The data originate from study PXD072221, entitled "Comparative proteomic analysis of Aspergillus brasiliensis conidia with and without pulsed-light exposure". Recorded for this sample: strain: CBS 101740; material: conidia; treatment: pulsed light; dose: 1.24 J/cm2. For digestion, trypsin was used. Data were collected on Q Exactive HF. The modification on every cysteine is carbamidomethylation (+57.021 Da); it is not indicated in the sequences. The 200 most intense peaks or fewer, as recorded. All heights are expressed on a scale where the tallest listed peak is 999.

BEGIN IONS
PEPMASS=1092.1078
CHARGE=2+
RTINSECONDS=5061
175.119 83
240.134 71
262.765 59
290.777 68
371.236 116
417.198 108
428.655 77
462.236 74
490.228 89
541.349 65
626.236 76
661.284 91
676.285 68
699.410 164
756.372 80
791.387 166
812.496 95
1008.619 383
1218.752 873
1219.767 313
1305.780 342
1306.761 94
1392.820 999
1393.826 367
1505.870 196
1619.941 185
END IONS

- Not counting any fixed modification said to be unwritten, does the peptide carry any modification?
  No, none.

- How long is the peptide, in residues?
  Peptide length = 21 residues.

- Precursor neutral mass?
  The calculation (m/z − 1.00728) × 2 returns 2182.201 Da.

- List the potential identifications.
  STIDFNISSPLPVIASGLPVR - very strong, 99%

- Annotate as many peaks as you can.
  y1 = 175.119, y3 = 371.236, b4 = 417.198, internal FNIS = 462.236, internal IDFN = 490.228, y5 = 541.349, b6-NH3 = 661.284, y7 = 699.410, b7 = 791.387, y8 = 812.496, y10 = 1008.619, y12 = 1218.752, y13 = 1305.780, y14 = 1392.820, y14 iso1 = 1393.826, y16 = 1619.941